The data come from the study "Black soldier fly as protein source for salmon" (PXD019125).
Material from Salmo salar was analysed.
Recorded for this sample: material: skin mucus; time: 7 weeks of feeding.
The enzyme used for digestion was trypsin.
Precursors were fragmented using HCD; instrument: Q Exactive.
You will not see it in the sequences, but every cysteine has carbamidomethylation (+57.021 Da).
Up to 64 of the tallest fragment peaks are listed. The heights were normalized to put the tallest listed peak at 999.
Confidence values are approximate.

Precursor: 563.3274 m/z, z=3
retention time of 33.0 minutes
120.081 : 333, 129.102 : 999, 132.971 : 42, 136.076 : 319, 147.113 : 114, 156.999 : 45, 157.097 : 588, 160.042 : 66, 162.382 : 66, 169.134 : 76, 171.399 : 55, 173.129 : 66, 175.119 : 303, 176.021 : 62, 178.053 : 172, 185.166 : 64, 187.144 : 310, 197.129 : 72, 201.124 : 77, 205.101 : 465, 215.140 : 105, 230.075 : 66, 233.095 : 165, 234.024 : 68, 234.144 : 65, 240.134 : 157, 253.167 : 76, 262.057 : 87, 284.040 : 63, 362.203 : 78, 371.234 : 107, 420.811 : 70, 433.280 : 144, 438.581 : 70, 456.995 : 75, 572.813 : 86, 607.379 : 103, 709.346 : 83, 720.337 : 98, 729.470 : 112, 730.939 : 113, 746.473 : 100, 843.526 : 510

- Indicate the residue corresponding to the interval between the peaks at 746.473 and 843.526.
  That is a gap of 97.053, so it matches proline (P) (residue mass 97.053).

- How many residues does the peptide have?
  The peptide is 15 residues long.

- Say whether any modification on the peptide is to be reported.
  No modifications to list.

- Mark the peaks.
  129.102 (y(1)-H2O), 843.526 (y(8)), 205.101 (a(2)), 233.095 (b(2)), 433.280 (y(4)), 147.113 (y(1)), 607.379 (y(11)(2+)), 746.473 (y(7)), 234.144 (y(2))

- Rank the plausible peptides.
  {"TMIEKELPSLLKASK": 0.99}

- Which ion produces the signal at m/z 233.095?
  What appears at m/z 233.095 is b(2), namely the first 2 residues (TM), charge 1+.

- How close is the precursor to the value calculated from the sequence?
  By calculation the m/z is 563.3269, which means an error of +0.8 ppm.

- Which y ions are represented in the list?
  y1, y2, y4, y7, y8 and y11.